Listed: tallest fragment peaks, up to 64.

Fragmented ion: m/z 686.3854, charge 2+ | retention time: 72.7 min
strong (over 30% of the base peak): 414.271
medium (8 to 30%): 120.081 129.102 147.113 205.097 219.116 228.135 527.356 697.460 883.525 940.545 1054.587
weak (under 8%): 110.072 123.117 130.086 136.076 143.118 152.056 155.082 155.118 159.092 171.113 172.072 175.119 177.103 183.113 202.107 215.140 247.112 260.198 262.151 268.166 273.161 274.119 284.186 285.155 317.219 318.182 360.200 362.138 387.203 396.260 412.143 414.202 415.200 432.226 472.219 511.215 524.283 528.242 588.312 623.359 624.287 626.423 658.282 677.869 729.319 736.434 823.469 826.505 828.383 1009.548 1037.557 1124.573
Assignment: FGLNGGEAVIPGLK
Chance of being right: 99%
Competing matches: -
Modifications: none
Molecular formula: C63H102N16O18
Theoretical neutral mass: 1370.7558 Da
Precursor error: +0.3 ppm
Cleavages seen: 12 of 13
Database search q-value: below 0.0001
Protein match: 2-oxoglutarate dehydrogenase, mitochondrial (OGDC, D7FKZ0)
Protein positions: 228-241
Species: Ectocarpus siliculosus
Neutral mass: 1370.756 Da
Fragment ions: 120.081 -> imm(F); 129.102 -> y1-H2O; 130.086 -> y1-NH3; 143.118 -> int. GL-CO; 147.113 -> y1; 155.082 -> int. PG; 171.113 -> int. GL; 172.072 -> int. NG; 177.103 -> a2; 205.097 -> b2; 228.135 -> int. LN; 260.198 -> y2; 268.166 -> int. IPG; 285.155 -> int. GLN; 317.219 -> y3; 318.182 -> b3; 396.260 -> y4-H2O; 414.271 -> y4; 415.200 -> b4-NH3; 432.226 -> b4; 472.219 -> b5-NH3; 527.356 -> y5; 626.423 -> y6; 658.282 -> b7-NH3; 677.869 -> precursor-NH3 2+; 697.460 -> y7; 729.319 -> b8-NH3; 826.505 -> y8; 828.383 -> b9-NH3; 883.525 -> y9; 940.545 -> y10; 1054.587 -> y11
Likely co-fragmented peptide: M[+15.9949]VDWSLVYVSR/2 at m/z 685.84, with 175.119 -> y1; 247.112 -> b2; 262.151 -> y2; 362.138 -> b3; 524.283 -> y4; 736.434 -> y6; 823.469 -> y7; 1009.548 -> y8; 1124.573 -> y9

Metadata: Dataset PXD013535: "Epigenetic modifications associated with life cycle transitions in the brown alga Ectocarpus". The sample originates from Ectocarpus siliculosus. The study surveys histone post-translational modifications in the brown alga Ectocarpus by mass spectrometry of gel-purified histones. It combines this census with ChIP-seq and RNA-seq of sporophyte and gametophyte generations to relate histone marks to generation-biased gene expression. The deposited runs are identification runs. Recorded for this sample: strain: Ec32; material: histones from isolated nuclei; extract: acid-extracted histones, SDS-PAGE gel band, protease digest. Proteolysis: trypsin. Measured on Q Exactive HF-X (HCD).